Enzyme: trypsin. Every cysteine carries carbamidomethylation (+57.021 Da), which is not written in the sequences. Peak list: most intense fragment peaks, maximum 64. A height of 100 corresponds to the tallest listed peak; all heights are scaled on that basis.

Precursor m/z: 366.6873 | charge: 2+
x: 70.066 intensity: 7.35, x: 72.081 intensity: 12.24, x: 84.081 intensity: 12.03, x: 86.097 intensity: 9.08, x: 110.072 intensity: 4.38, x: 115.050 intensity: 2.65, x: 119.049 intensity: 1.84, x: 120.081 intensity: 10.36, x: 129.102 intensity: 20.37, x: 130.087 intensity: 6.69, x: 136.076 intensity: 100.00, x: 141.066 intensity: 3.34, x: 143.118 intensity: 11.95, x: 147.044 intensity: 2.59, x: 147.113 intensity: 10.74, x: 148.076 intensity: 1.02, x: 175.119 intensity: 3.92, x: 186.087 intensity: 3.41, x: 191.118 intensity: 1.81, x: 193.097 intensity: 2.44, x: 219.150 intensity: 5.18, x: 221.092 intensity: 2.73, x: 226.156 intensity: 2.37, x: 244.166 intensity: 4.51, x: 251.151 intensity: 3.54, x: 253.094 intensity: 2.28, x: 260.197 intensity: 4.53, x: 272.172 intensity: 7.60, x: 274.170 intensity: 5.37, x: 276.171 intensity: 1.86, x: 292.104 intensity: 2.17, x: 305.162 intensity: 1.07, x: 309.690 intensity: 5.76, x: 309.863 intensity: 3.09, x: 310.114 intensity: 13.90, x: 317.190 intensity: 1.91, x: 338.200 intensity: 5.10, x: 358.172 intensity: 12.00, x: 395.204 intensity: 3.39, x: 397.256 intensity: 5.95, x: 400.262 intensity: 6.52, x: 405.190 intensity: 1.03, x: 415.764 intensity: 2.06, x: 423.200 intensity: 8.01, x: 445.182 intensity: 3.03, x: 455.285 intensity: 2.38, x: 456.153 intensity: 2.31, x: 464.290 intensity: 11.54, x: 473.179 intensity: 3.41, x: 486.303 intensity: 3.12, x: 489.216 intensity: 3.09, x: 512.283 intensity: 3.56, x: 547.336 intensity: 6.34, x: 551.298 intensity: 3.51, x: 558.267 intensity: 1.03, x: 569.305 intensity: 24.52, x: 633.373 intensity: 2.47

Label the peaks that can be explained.
mz,ion
70.07,imm(P)
84.08,imm(K-NH3)
129.10,y1-H2O
130.09,y1-NH3
136.08,imm(Y)
147.11,y1
193.10,a2
221.09,b2
226.16,y2-H2O
244.17,y2
358.17,parent-NH3^2+
512.28,y5
569.31,y6

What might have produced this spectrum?
#1 YGPGNPK, 0.85

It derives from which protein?
Protocadherin alpha-C1 (PCDHAC1, Q9H158, Homo sapiens), residues 884 to 890 (not unique: other genes encoding it, 14).

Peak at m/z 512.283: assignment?
The annotation at m/z 512.283 is y5, which stands for the last 5 residues (PGNPK), charge 1+.